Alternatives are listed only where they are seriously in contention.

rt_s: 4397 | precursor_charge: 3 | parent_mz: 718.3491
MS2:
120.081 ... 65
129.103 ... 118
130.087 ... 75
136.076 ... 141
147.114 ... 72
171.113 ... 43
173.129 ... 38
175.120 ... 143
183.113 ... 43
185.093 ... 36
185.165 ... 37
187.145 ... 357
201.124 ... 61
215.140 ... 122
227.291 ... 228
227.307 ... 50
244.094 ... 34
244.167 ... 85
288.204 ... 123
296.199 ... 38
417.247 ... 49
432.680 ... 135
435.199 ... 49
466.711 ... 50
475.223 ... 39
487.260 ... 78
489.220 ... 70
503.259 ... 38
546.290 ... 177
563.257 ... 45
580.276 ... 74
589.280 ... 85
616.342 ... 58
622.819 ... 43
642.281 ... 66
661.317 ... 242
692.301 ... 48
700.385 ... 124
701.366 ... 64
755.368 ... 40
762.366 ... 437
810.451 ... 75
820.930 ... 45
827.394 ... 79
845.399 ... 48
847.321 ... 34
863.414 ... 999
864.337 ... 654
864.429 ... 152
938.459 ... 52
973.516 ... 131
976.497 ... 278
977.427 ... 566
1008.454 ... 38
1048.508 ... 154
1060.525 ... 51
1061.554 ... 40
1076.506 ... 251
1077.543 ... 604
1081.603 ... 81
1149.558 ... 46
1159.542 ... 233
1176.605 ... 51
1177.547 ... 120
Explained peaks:
175.120 y1
288.204 y2
417.247 y3
546.290 y4
661.317 y5
762.366 y6
863.414 y7
976.497 y8
1077.543 y9
1176.605 y10
435.199 b3
563.257 b4
692.301 b5
432.680 b7++
977.427 b8
489.220 b8++
1076.506 b9
1177.547 b10
589.280 b10++
845.399 y7-H2O
1060.525 y9-NH3
847.321 b7-NH3
1159.542 b10-H2O
580.276 b10-H2O++
1048.508 a9
1149.558 a10
173.129 internal VT-CO
183.113 internal VT-H2O
187.145 internal TI-CO
201.124 internal VT
215.140 internal TI
244.094 internal DQ
136.076 immonium Y
First choice: YRDQEGDLVTITTDEELR
Probability: 0.99
Modified residues: none | Elemental formula: C90H145N25O36 | Calculated mass: 2152.0284 Da | Mass error: -1.4 ppm | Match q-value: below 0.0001 | Precursor neutral mass: 2152.025 Da | Residues whose order the peaks leave open: Y1-D3, G6-D7

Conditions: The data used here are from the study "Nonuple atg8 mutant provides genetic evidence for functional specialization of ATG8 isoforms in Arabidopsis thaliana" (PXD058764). This one is from Arabidopsis thaliana. The sample: strain: Col-0; material: seedlings, 7-day-old; extract: streptavidin pull-down of biotinylated proteins, on-bead trypsin digest. Enzyme: trypsin. Fragment spectra were generated by HCD and measured on Orbitrap Exploris 480.